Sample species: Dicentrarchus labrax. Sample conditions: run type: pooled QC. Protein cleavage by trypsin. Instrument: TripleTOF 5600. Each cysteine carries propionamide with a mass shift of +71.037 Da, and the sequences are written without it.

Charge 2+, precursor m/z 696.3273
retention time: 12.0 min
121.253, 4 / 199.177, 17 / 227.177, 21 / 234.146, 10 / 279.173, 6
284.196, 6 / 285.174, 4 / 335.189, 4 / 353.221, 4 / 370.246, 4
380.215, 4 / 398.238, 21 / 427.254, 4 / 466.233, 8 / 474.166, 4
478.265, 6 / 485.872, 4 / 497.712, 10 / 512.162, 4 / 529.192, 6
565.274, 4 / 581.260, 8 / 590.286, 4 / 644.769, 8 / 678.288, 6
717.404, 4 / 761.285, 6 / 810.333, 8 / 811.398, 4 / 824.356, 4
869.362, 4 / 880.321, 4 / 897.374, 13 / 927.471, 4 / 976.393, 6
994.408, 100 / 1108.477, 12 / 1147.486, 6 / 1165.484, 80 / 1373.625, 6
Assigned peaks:
234.146  y2 +SK
335.189  y3 +T
466.233  y4 +M
581.260  y5 +D
810.333  y7 +ND
897.374  y8 +S
994.408  y9 +P
497.712  y9++
1108.477  y10 +N
1165.484  y11 +G
227.177  b2 +LL
284.196  b3 +G
398.238  b4 +N
811.398  b8
678.288  y6-H2O
880.321  y8-NH3
976.393  y9-H2O
1147.486  y11-H2O
478.265  b5-NH3
199.177  a2
370.246  a4
529.192  internal PSNDD
Peptide: LLGNPSNDDMTSK
ID confidence: almost certain, 99%
Molecular formula: C56H94N16O23S
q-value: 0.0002
Source protein: Myosin, light chain 1, alkali; skeletal, fast (myl1, A0A8C4DMM2)
Neutral mass: 1390.640 Da
Residues whose order the peaks leave open: N7-D8, S12-K13